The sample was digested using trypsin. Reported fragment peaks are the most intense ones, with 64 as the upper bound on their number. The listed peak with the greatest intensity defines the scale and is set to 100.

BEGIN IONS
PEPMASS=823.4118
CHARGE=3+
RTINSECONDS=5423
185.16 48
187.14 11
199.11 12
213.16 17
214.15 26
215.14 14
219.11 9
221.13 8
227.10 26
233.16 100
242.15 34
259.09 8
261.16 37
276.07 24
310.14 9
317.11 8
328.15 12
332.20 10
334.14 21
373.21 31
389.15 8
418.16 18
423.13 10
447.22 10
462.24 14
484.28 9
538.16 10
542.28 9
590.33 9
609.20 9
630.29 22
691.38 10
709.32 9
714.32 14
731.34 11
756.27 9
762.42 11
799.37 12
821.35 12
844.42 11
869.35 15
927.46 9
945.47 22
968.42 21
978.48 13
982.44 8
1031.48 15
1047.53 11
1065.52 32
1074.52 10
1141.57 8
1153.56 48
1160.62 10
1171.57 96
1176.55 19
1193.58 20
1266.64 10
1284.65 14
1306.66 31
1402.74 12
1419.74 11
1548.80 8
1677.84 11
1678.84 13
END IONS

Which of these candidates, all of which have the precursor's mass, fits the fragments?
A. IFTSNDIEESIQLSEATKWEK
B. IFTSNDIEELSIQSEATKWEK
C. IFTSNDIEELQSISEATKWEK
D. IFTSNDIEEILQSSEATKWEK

The answer is D. Per candidate, the matched b and y ions number 9 for A, 10 for B, 10 for C and 12 for D.

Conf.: high
Peak annotations: {"233.16": "a2", "261.16": "b2", "317.11": "int SND", "418.16": "int TSND", "462.24": "y3", "484.28": "int EILQ", "590.33": "y4", "691.38": "y5", "762.42": "y6", "978.48": "y8", "1031.48": "b9-H2O", "1047.53": "y9-H2O", "1065.52": "y9", "1176.55": "y10-NH3", "1193.58": "y10", "1306.66": "y11", "1402.74": "y12-NH3", "1419.74": "y12", "1548.80": "y13", "1677.84": "y14", "1678.84": "y14+i"}